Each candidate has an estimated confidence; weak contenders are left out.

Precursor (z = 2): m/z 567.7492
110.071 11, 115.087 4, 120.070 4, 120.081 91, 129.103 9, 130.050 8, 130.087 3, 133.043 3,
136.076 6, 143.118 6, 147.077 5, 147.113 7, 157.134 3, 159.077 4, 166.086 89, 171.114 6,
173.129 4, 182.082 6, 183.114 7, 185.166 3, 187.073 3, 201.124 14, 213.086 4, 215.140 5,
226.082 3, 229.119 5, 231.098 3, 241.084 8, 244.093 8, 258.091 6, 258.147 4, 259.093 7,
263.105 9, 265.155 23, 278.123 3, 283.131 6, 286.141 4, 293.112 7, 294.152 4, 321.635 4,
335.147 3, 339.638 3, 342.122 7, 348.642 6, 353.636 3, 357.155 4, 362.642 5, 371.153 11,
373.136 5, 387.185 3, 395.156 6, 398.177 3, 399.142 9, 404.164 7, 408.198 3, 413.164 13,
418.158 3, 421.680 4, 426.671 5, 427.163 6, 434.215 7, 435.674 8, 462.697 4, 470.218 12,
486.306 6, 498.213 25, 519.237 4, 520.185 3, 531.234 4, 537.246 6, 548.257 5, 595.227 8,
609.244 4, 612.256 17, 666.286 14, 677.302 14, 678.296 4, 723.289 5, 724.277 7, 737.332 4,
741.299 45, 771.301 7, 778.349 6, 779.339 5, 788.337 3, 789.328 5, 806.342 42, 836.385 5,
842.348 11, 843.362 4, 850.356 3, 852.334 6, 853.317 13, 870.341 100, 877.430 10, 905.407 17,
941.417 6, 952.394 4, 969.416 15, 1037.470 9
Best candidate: GM(ox)HGVNEEVF
Estimated confidence: 99%
Could also be: none close
Mods: oxidation on M2
Formula: C48H71N13O17S
Backbone bonds with an ion: 7 of 9
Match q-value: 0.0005
Measured neutral mass: 1133.484 Da
Order not fixed by the main ion series: G1-H3
Fragment annotation:
870.341 b8
120.081 imm(F)
166.086 y1
741.299 b7
806.342 b8-CH4SO
498.213 b5
265.155 y2
612.256 b6
905.407 b9-CH4SO
969.416 b9
201.124 EV-CO internal
677.302 b7-CH4SO
853.317 b8-NH3
470.218 a5
371.153 b7++
842.348 a8
110.071 imm(H)
399.142 b4
244.093 NE internal
435.674 b8++
595.227 b6-NH3
241.084 EE-H2O internal
434.215 b5-CH4SO
342.122 b3
259.093 EE internal
724.277 b7-NH3
852.334 b8-H2O
427.163 b8-NH3++
941.417 a9
723.289 b7-H2O
362.642 b7-NH3++
426.671 b8-H2O++
548.257 b6-CH4SO
373.136 NEE internal
229.119 EV internal
335.147 b4-CH4SO
226.082 NE-H2O internal
408.198 HGVN internal
231.098 EE-CO internal
278.123 b3-CH4SO

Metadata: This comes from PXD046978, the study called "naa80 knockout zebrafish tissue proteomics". This one is from Danio rerio. Conditions of this sample: material: gut; genotype: wild type. Proteins were digested with trypsin. Spectra from Orbitrap Exploris 480, fragmentation method HCD.